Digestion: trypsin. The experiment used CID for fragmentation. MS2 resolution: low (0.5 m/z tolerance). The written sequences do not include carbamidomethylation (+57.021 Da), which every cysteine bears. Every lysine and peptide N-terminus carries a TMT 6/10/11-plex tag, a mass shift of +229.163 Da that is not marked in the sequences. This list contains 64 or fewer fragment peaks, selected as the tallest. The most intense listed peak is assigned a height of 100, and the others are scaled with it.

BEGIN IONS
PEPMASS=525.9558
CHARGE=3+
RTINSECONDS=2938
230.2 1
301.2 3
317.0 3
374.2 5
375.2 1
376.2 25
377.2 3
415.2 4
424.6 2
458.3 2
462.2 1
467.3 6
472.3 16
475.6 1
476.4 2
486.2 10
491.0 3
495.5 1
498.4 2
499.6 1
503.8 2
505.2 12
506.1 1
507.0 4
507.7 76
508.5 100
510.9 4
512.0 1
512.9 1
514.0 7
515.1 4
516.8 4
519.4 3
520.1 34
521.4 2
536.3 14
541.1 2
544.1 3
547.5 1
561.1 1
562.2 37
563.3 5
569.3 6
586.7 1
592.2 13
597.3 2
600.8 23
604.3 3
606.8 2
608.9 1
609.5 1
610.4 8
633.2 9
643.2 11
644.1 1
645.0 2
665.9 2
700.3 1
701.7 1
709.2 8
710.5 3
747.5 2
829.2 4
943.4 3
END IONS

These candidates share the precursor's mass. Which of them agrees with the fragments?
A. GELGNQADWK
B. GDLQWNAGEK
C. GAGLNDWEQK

Answer: B
Totals of matched b and y ions: 7 for A, 13 for B and 8 for C.

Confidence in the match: 99%
Annotation: y1 (376.2), y1 isotope (377.2), b5^2 (415.2), y6^2 (467.3), b6^2 (472.3), y2 (505.2), y2 isotope (506.1), b7^2 (507.7), precursor-18^3 (520.1), b8^2 (536.3), y3-18 (544.1), y3 (562.2), y3 isotope (563.3), b9-18^2 or b9-17^2 (592.2), b9^2 (600.8), y4 (633.2), b4 (643.2), b4 isotope (644.1), b5 (829.2), b6 (943.4)